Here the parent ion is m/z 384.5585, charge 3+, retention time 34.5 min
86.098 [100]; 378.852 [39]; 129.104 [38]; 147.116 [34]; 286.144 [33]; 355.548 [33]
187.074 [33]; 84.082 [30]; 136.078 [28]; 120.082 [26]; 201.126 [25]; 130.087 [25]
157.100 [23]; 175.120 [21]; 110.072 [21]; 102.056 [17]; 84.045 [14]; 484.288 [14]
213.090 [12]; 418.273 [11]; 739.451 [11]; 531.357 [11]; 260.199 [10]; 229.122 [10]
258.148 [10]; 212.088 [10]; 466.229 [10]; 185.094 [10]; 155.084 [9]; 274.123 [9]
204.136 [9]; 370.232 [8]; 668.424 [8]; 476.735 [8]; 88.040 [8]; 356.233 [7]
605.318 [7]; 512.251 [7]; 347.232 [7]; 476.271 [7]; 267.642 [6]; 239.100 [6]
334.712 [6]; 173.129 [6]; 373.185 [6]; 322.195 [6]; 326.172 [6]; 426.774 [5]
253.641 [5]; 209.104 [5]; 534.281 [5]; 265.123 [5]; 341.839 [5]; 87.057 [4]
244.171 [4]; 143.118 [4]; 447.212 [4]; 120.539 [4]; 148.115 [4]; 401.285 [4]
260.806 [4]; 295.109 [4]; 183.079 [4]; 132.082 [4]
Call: SPDIAHLASLK (prob. 99%)
Modifications: none
Elemental formula: C51H86N14O16
Precursor mass error: +16.5 ppm
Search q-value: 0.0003
Measured neutral mass: 1150.654 Da
Order taken from the database: none
Peak identities: imm. K-NH3 (84.082); imm. L/I (86.098); imm. D (88.040); imm. H (110.072); y1-H2O (129.104); y1-NH3 (130.087); y1 (147.116); a2 (157.100); b2 (185.094); y4-NH3++ (201.126); y2 (260.199); y6++ (334.712); y3 (347.232); y10+++ (355.548); y7++ (370.232); y4 (418.273); y8++ (426.774); b5-H2O (466.229); y9++ (484.288); y5 (531.357); y6 (668.424); y7 (739.451)

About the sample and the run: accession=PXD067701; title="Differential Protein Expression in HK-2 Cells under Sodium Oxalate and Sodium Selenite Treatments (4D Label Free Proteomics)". The origin of the sample is Homo sapiens. Experimental condition: strain: HK-2; material: cells; treatment: sodium oxalate. Protease for the digest: trypsin. Spectra were acquired by HCD fragmentation; the instrument was Q Exactive.